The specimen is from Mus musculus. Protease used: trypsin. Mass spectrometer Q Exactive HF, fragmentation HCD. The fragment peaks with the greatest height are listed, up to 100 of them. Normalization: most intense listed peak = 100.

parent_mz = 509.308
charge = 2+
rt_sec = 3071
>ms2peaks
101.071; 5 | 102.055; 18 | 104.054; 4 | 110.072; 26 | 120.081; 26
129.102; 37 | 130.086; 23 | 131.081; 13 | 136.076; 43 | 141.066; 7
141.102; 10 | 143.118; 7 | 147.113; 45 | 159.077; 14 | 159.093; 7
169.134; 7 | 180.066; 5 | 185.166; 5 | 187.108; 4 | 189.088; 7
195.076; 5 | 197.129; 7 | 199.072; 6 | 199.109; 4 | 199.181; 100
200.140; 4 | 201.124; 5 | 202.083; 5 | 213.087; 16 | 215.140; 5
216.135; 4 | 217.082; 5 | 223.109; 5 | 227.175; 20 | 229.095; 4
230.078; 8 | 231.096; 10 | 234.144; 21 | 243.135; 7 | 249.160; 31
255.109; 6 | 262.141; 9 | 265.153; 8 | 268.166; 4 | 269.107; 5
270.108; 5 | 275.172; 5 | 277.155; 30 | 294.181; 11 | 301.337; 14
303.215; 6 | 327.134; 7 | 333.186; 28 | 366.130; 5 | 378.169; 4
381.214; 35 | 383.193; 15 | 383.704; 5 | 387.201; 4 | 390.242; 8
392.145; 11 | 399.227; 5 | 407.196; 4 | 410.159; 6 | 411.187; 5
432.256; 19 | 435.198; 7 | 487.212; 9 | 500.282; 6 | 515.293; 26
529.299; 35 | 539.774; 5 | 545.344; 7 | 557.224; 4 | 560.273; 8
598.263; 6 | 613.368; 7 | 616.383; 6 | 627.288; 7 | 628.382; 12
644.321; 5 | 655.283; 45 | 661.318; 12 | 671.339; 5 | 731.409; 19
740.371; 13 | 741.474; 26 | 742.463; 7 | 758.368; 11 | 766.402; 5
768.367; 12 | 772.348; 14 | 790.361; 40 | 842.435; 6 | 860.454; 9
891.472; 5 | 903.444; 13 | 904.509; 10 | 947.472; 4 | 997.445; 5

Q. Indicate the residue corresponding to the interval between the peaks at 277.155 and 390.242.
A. Difference 113.087, in line with leucine or isoleucine (L/I) (residue mass 113.084).

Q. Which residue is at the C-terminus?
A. It is lysine (K).

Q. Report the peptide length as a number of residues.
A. 8 residues.

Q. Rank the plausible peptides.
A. IYLLPDRK, probability 0.99

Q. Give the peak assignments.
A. 129.102: y1-H2O; 130.086: y1-NH3; 136.076: imm Y; 147.113: y1; 249.160: a2; 277.155: b2; 303.215: y2; 390.242: b3; 515.293: y4; 628.382: y5; 741.474: y6; 904.509: y7
Another precursor seems to contribute: DRYYGINDPVADK, 3+, precursor 509.25. Ions: 262.141: y2; 435.198: b3; 529.299: y5; 598.263: b4; 644.321: y6; 655.283: b5; 758.368: y7; 768.367: b6; 997.445: b8